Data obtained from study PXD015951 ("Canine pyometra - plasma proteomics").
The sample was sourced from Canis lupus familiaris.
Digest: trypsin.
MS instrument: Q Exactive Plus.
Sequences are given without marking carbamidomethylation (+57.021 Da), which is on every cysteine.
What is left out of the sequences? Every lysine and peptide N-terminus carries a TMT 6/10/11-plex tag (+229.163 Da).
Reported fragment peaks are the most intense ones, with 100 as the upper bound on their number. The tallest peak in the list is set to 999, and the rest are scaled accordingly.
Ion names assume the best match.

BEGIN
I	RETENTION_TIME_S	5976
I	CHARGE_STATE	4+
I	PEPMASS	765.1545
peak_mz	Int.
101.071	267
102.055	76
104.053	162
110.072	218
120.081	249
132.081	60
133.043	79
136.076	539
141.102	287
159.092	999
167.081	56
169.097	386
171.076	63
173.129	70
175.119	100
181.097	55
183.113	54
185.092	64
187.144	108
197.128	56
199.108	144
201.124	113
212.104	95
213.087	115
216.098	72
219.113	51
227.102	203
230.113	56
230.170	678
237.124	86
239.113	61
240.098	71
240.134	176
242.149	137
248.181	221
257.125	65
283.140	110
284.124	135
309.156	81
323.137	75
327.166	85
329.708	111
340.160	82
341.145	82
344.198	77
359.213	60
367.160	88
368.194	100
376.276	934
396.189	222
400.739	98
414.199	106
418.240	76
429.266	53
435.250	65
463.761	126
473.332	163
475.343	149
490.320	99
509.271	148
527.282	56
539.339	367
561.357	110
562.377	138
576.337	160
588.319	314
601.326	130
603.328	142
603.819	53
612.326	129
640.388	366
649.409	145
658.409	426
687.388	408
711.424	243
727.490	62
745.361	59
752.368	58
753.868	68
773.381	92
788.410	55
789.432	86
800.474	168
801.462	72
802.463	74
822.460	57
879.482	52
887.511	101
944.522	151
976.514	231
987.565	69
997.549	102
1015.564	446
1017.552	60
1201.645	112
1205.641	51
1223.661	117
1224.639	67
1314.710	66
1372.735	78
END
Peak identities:
mz,ion
101.071,Q immonium
102.055,E immonium
136.076,Y immonium
159.092,W immonium
216.098,int(SGA)
230.170,intact tag
284.124,int(PEG)
359.213,b1
376.276,y1
539.339,y2
588.319,b3
603.328,y9-H2O++
603.819,y9-NH3++
612.326,y9++
640.388,y3
687.388,b4
711.424,y4
800.474,b5
822.460,y5-NH3
887.511,b6
944.522,b7
987.565,a8
997.549,y7
1015.564,b8
1201.645,b9
1205.641,y9-H2O
Rank 1: ETQVLSGAWLQQTYPEGTQATYK
Confidence in the match: confident
Modified residues: only the fixed ones | Theoretical neutral mass: 3056.5861 Da | Cleavages seen: 14 of 22 | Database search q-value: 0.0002 | Measured neutral mass: 3056.589 Da